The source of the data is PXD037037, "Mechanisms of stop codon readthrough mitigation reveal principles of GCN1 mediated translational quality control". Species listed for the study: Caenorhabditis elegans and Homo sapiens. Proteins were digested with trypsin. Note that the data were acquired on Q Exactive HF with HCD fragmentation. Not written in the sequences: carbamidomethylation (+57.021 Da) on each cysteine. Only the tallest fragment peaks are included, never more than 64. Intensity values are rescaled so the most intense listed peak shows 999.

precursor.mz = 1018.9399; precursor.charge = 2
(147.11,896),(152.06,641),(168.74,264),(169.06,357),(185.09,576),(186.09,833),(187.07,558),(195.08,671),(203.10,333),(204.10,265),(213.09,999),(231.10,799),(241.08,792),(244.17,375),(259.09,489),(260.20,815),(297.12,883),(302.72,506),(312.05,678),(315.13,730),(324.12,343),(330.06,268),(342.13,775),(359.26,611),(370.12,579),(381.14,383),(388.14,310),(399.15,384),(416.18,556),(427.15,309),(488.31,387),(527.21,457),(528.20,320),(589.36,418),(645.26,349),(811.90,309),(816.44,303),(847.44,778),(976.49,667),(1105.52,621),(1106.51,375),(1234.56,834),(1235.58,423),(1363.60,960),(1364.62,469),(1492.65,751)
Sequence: ETEGQEEEEEEETEVIK, 0.99
PTMs: none | Chemical formula: C82H129N19O41 | Precursor mass error: +2.9 ppm | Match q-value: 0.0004 | Protein: Protein let-418 (let-418, G5EBZ4) | Location: 1174-1190 | Observed mass: 2035.865 Da | Order taken from the database: E1-T2, E3-Q5
What each peak is: y1 = 147.11, int EG-H2O = 169.06, int GQ = 186.09, int EG = 187.07, a2 = 203.10, b2-H2O = 213.09, b2 = 231.10, int EE-H2O = 241.08, int EE = 259.09, y2 = 260.20, int EGQ-H2O = 297.12, int EGQ = 315.13, b3-H2O = 342.13, y3 = 359.26, int EEE-H2O = 370.12, int EEE = 388.14, b4-H2O = 399.15, int TEGQ = 416.18, y4 = 488.31, b5-H2O = 527.21, b5-NH3 = 528.20, y5 = 589.36, y7 = 847.44, y8 = 976.49, y9 = 1105.52, y10 = 1234.56, y11 = 1363.60, y12 = 1492.65